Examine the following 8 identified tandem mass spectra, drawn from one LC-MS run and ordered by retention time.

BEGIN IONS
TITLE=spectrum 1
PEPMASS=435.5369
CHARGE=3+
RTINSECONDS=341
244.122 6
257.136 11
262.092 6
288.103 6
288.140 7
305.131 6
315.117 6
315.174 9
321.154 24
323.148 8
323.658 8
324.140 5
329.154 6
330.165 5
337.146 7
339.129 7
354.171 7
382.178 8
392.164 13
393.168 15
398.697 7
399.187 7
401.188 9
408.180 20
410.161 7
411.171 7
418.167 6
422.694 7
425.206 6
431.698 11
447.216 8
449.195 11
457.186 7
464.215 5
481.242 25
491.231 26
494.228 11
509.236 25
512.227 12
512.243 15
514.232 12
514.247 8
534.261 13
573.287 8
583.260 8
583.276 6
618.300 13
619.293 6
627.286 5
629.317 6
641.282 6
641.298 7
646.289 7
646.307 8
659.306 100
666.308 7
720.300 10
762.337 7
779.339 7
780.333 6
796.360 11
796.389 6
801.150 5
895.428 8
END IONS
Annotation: 425.206 (y3) | 512.243 (y4) | 659.306 (y5) | 330.165 (y5^2+) | 796.360 (y6) | 398.697 (y6^2+) | 895.428 (y7) | 323.148 (b3) | 646.307 (b6) | 323.658 (b6^2+) | 321.154 (y2-NH3) | 408.180 (y3-NH3) | 494.228 (y4-H2O) | 641.298 (y5-H2O) | 779.339 (y6-NH3) | 305.131 (b3-H2O) | 392.164 (b4-H2O) | 491.231 (b5-H2O) | 431.698 (b8-H2O^2+)
Possible sequences:
#1 HGQSVHFSSYR | 0.99
Residues whose order the peaks leave open: H1-Q3, S9-R11

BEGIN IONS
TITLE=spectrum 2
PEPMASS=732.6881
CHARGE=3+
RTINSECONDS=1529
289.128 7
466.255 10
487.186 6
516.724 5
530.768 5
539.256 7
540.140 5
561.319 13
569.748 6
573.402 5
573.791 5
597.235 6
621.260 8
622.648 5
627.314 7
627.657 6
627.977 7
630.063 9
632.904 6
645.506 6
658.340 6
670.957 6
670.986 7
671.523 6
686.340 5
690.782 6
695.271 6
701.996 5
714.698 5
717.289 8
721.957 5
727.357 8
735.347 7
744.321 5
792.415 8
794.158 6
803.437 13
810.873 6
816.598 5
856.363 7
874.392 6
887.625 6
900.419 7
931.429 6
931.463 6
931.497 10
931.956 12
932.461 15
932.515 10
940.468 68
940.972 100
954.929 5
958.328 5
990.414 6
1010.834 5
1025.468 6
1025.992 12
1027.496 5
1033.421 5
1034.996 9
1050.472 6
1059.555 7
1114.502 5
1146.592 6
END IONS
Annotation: 561.319 (y5) | 803.437 (y7) | 931.497 (y8) | 466.255 (y8^2+) | 1059.555 (y9) | 1146.592 (y10) | 573.791 (y10^2+) | 932.461 (y17^2+) | 487.186 (b6) | 1050.472 (b11) | 1025.468 (b20^2+) | 1025.992 (y19-NH3^2+) | 597.235 (b7-H2O) | 1033.421 (b11-NH3) | 516.724 (b11-H2O^2+)
Possible sequences:
#1 GAGM[+15.9949]PGQHGQISQQELDTVVK | 0.85
Residues whose order the peaks leave open: G1-M4, P5-G6, Q7-I11, E15-L16, D17-V20

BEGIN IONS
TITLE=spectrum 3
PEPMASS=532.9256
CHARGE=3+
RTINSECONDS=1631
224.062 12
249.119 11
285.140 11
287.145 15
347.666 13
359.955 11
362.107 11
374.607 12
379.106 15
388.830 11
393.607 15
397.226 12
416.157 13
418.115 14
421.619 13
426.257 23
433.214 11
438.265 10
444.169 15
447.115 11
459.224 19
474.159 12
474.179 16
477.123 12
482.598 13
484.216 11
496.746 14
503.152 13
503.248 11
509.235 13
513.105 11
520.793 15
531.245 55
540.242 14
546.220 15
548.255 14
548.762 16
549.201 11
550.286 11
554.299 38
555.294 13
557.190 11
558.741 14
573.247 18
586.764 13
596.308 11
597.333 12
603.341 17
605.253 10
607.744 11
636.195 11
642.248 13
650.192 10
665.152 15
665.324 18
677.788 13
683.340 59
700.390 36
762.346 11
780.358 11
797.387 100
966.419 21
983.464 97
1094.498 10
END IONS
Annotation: 554.299 (y4) | 683.340 (y5) | 797.387 (y6) | 983.464 (y7) | 665.324 (y5-H2O) | 780.358 (y6-NH3) | 1094.498 (y8-NH3) | 596.308 (b6-H2O) | 509.235 (int(EEHL))
Possible sequences:
#1 LLDGSQWNEEHLR | 0.90
Residues whose order the peaks leave open: L1-Q6, E10-R13

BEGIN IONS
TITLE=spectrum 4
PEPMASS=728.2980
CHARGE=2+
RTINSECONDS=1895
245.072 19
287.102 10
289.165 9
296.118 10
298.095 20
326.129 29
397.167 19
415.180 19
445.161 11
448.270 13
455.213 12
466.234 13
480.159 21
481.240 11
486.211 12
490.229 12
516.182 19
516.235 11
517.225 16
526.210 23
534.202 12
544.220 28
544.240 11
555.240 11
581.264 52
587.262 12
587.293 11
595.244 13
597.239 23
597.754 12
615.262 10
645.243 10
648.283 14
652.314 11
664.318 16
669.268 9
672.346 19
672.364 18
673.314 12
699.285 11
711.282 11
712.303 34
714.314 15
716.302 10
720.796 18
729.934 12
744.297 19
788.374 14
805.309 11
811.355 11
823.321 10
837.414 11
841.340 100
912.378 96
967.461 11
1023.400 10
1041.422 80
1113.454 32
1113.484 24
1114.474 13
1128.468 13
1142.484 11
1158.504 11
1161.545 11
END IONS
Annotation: 466.234 (y4) | 581.264 (y5) | 712.303 (y6) | 841.340 (y7) | 912.378 (y8) | 1041.422 (y9) | 245.072 (b2) | 415.180 (b4) | 544.220 (b5) | 615.262 (b6) | 744.297 (b7) | 823.321 (y7-H2O) | 1023.400 (y9-H2O) | 597.754 (y11-NH3^2+) | 326.129 (b3-H2O) | 397.167 (b4-H2O) | 526.210 (b5-H2O) | 597.239 (b6-H2O) | 587.262 (a6) | 716.302 (a7)
Possible sequences:
#1 EDVAEAEMDGFSR | 0.99
Residues whose order the peaks leave open: E1-D2, V3-A4, G10-R13

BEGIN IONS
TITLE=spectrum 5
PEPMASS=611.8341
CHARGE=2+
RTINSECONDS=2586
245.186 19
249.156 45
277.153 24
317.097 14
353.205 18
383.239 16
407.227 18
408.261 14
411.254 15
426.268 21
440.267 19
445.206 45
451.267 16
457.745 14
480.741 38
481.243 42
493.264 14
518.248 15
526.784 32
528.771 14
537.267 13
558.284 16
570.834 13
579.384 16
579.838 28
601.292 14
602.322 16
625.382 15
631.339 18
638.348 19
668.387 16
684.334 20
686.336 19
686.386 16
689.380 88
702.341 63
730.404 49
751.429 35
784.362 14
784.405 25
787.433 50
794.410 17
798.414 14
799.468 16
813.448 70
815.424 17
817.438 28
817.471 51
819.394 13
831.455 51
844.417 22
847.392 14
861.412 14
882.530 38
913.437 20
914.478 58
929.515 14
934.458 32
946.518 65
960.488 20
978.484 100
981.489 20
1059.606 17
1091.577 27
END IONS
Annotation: 245.186 (y2) | 493.264 (y4) | 689.380 (y6) | 817.471 (y7) | 946.518 (y8) | 1059.606 (y9) | 277.153 (b2) | 631.339 (b5) | 730.404 (b6) | 831.455 (b7) | 978.484 (b8) | 1091.577 (b9) | 625.382 (y6-CH4SO) | 799.468 (y7-H2O) | 813.448 (b7-H2O) | 407.227 (b7-H2O^2+) | 960.488 (b8-H2O) | 480.741 (b8-H2O^2+) | 481.243 (b8-NH3^2+) | 249.156 (a2) | 579.838 (precursor-CH4SO^2+) | 426.268 (int(KPVT)) | 445.206 (int(PVTM[+15.9949]))
Possible sequences:
#1 YLEKPVTM[+15.9949]LL | 0.99
Residues whose order the peaks leave open: none

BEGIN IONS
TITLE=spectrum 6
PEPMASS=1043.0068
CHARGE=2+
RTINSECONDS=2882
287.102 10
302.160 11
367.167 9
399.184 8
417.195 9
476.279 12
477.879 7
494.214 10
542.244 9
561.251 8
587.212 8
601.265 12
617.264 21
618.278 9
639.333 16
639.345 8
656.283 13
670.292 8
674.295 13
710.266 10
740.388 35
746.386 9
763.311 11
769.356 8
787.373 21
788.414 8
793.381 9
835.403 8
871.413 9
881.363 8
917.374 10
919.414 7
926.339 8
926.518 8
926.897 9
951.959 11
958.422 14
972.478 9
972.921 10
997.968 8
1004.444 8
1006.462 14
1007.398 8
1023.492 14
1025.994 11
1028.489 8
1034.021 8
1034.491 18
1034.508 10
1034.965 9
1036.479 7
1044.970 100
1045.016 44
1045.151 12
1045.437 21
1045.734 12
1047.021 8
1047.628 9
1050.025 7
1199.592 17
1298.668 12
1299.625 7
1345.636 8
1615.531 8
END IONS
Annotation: 476.279 (y4) | 639.345 (y5) | 740.388 (y6) | 417.195 (b4) | 674.295 (b7) | 787.373 (b8) | 1345.636 (b13) | 399.184 (b4-H2O) | 656.283 (b7-H2O) | 1034.021 (precursor-H2O^2+) | 1034.508 (precursor-NH3^2+)
Possible sequences:
#1 LSDTAEGITSEQITYTLSR | 0.90
Residues whose order the peaks leave open: L1-T4, A5-G7, T9-I13, T16-R19

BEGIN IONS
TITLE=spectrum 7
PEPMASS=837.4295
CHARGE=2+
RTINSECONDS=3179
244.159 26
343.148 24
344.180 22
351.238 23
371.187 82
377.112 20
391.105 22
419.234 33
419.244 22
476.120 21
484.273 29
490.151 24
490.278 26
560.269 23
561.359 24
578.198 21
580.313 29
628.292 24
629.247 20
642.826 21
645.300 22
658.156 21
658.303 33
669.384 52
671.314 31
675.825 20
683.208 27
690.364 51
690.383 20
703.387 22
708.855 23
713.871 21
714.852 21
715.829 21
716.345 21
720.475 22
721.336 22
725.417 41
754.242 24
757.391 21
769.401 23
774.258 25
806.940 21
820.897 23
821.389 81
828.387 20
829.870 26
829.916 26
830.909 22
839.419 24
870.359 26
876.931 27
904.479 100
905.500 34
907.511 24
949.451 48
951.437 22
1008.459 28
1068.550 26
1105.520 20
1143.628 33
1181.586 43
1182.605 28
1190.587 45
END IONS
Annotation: 419.244 (y3) | 490.278 (y4) | 690.364 (y6) | 821.389 (y7) | 949.451 (y8) | 1190.587 (y10) | 371.187 (b3) | 484.273 (b4) | 725.417 (b6)
Possible sequences:
#1 IEQLQIQMEAAPFR | 0.99
Residues whose order the peaks leave open: I1-Q3, Q5-I6, E9-A10, P12-R14

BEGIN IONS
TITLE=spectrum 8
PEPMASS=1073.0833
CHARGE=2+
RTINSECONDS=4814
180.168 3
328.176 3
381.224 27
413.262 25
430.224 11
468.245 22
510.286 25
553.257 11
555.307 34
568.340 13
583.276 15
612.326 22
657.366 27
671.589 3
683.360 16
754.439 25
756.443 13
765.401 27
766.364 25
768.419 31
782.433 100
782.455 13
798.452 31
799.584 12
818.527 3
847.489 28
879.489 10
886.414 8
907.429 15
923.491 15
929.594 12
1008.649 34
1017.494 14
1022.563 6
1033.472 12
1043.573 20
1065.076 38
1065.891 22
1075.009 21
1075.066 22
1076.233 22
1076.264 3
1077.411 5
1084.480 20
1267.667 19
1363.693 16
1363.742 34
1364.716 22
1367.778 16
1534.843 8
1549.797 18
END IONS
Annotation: 381.224 (y3) | 583.276 (y5) | 923.491 (y8) | 1022.563 (y9) | 1363.742 (y12) | 555.307 (b5) | 612.326 (b6) | 782.433 (b8) | 879.489 (b9) | 765.401 (b8-NH3) | 754.439 (a8)
Possible sequences:
#1 NIVDLGGLPIMVNILDSPHK | 0.90
Residues whose order the peaks leave open: N1-L5, G7-L8, I10-M11, N13-L15, D16-S17, P18-K20

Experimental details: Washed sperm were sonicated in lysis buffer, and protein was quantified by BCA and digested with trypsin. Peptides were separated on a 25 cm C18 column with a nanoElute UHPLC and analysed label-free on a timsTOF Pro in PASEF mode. Recorded for this sample: organism: Macaca fascicularis; material: sperm. The sample was digested using trypsin. The mass spectrometer used for acquisition was timsTOF Pro.